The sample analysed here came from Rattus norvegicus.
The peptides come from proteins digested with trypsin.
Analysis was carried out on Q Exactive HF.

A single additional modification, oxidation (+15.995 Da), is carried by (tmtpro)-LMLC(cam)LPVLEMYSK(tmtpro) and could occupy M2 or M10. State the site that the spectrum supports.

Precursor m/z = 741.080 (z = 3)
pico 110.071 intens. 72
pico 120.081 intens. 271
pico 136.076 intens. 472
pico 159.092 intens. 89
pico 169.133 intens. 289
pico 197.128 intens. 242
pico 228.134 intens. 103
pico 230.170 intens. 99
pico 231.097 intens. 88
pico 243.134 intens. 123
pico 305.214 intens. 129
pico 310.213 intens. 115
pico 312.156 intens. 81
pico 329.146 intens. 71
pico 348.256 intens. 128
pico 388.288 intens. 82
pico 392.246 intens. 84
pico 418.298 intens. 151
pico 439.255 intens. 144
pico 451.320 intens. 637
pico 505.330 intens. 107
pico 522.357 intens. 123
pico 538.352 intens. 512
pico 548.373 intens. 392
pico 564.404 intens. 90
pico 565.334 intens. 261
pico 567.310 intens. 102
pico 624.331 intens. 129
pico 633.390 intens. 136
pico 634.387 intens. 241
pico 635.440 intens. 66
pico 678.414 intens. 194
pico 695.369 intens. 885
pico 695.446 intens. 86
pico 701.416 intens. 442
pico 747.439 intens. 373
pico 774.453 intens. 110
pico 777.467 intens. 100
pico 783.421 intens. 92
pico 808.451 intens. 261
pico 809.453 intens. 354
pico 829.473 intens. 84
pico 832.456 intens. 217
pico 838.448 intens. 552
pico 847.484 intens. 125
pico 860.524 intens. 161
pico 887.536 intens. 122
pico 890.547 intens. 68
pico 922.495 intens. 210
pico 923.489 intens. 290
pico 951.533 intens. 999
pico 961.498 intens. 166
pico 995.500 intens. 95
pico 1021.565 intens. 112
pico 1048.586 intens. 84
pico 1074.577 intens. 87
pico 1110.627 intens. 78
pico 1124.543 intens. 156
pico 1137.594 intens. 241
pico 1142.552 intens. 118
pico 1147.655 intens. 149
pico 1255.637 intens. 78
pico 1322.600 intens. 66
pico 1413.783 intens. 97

Assigned site M2: (tmtpro)-LM(ox)LC(cam)LPVLEMYSK(tmtpro). b2 at 565.334, b4 at 838.448 and b5 at 951.533 can be matched with the modification on M2, but not with it on M10.

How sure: 99%
Fragment ions: 451.32: y1, 538.35: y2, 701.42: y3, 832.46: y4, 961.50: y5, 1074.58: y6, 418.30: b1, 565.33: b2, 678.41: b3, 838.45: b4, 951.53: b5, 1048.59: b6, 1147.66: b7, 774.45: b4-CH4SO, 887.54: b5-CH4SO, 310.21: int. LPV, 439.26: int. PVLE, 136.08: Y immonium, 305.21: intact tag